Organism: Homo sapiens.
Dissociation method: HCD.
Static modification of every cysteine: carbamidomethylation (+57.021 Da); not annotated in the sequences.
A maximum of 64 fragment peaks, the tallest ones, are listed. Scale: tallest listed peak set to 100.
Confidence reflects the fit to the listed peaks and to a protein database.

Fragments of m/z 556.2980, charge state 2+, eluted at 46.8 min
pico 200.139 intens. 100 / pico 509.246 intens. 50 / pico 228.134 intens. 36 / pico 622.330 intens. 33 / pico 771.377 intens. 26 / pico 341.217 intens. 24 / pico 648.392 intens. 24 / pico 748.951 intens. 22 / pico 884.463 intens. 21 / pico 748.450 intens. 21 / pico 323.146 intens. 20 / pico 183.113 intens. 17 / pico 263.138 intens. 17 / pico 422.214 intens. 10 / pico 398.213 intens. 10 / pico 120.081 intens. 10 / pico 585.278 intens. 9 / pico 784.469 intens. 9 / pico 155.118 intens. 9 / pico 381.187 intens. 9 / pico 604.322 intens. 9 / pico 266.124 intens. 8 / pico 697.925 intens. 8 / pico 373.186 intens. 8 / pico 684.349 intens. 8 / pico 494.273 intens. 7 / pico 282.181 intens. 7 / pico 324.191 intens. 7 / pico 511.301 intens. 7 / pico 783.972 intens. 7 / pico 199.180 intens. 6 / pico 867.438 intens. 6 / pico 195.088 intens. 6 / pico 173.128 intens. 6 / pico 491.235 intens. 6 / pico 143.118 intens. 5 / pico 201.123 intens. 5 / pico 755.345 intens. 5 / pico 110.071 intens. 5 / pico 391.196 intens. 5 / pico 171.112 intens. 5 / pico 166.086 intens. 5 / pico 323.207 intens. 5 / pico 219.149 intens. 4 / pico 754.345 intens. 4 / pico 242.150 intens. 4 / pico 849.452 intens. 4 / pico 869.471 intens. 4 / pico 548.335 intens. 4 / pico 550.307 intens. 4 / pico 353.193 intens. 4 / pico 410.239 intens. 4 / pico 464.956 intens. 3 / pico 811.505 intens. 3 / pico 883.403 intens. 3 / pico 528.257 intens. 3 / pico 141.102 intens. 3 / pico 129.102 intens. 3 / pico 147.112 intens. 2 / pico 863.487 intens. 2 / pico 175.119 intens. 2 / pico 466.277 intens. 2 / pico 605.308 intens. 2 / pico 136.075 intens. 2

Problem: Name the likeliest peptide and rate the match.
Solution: NLLSVGHQPF, 0.99

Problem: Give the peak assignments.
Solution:
110.071 → imm(H)
120.081 → imm(F)
166.086 → y1+
173.128 → internal-LS-CO
183.113 → internal-LS-H2O
195.088 → internal-GH
200.139 → a2+
201.123 → internal-LS
228.134 → b2+
263.138 → y2+
266.124 → internal-HQ
323.146 → internal-GHQ
323.207 → b3-H2O+
324.191 → b3-NH3+
341.217 → b3+
373.186 → y3-H2O+
381.187 → internal-SVGH
391.196 → y3+
410.239 → b4-H2O+
422.214 → internal-VGHQ
528.257 → y4+
585.278 → y5+
684.349 → y6+
754.345 → y7-NH3+
771.377 → y7+
849.452 → b8+
867.438 → y8-NH3+
884.463 → y8+

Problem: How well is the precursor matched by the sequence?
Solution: theoretical_mz=556.2984; error=-0.7 ppm.